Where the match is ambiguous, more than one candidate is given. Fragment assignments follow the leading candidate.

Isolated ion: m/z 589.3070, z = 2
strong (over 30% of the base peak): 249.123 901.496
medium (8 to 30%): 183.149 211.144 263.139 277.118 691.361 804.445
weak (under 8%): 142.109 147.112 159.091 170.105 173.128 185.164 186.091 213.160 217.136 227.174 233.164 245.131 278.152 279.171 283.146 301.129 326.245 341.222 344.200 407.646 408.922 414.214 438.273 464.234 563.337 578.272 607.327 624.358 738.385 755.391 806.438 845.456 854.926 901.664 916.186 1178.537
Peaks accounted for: y1 +K 147.112; y2 +M 278.152; y3 +W 464.234; y4 +N 578.272; y5 +L 691.361; y6 +L 804.445; y7 +P 901.496; b2 +FE 277.118; a2 249.123; internal PL-CO 183.149; internal PL 211.144; internal LL 227.174; internal NW 301.129; internal LNW 414.214; internal PLLN 438.273; internal PLLNWM 755.391; Imm-W 159.091
Peptide candidates:
1. FEPLLNWMK (0.99)
Mods: none
Formula: C57H84N12O13S
Theoretical neutral mass: 1176.6002 Da
Share of listed intensity explained: 81%
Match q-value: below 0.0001
Taxon: Homo sapiens
Precursor neutral mass: 1176.599 Da

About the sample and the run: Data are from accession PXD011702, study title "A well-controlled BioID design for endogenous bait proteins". In terms of species, the sample is from Homo sapiens. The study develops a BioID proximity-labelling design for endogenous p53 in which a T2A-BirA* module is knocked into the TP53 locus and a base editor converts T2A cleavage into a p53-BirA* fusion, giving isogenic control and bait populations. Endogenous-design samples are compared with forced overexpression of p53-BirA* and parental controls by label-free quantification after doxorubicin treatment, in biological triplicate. Conditions of this sample: strain: HCT116; material: cells; treatment: doxorubicin and biotin; dose: doxorubicin 1 µM; biotin 50 µM; time: 24 h; medium: McCoy's 5A with dialyzed FBS; extract: streptavidin enrichment of biotinylated proteins. Peptides were produced with trypsin as the protease. Instrument: Q Exactive. Peaks come from MaxQuant's processed lists, in which most multiply charged fragments are given as 1+.